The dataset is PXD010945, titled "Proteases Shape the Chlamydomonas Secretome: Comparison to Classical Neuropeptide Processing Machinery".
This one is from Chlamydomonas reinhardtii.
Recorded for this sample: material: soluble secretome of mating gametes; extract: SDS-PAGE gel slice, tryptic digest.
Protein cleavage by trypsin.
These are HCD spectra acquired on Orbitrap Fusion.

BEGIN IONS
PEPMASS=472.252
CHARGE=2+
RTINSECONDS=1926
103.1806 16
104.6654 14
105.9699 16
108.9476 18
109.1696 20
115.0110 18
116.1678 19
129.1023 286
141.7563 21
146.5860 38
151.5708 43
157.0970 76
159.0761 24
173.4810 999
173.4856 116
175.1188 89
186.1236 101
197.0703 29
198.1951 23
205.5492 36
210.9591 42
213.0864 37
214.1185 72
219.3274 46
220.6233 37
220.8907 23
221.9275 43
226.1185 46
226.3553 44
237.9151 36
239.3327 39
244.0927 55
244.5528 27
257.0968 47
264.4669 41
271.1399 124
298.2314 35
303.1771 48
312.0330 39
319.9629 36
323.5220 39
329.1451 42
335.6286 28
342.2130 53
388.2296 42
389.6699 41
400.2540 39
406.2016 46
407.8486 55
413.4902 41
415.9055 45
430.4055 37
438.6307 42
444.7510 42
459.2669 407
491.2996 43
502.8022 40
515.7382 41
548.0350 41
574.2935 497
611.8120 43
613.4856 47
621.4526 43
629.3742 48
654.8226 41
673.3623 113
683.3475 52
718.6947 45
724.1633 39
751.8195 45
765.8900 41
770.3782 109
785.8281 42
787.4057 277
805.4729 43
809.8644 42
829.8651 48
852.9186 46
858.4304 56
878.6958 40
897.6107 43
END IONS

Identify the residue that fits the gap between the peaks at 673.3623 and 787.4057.
The separation is 114.0434, consistent with asparagine (N) at residue mass 114.0429.

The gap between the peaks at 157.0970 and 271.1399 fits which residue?
The interval measures 114.0429 and matches asparagine (N), residue mass 114.0429.

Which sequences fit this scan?
GVNVDGVQR - 99%

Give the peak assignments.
{"175.1188": "y1 +R", "303.1771": "y2 +Q", "459.2669": "y4 +GV", "574.2935": "y5 +D", "673.3623": "y6 +V", "787.4057": "y7 +N", "157.0970": "b2 +GV", "271.1399": "b3 +N", "770.3782": "y7-NH3", "129.1023": "a2", "329.1451": "internal NVD"}

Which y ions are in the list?
y1, y2, y4, y5, y6 and y7.

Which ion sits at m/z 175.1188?
The signal at m/z 175.1188 is annotated y1: the last residue (R), charge 1+.

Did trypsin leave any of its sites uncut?
Zero missed sites.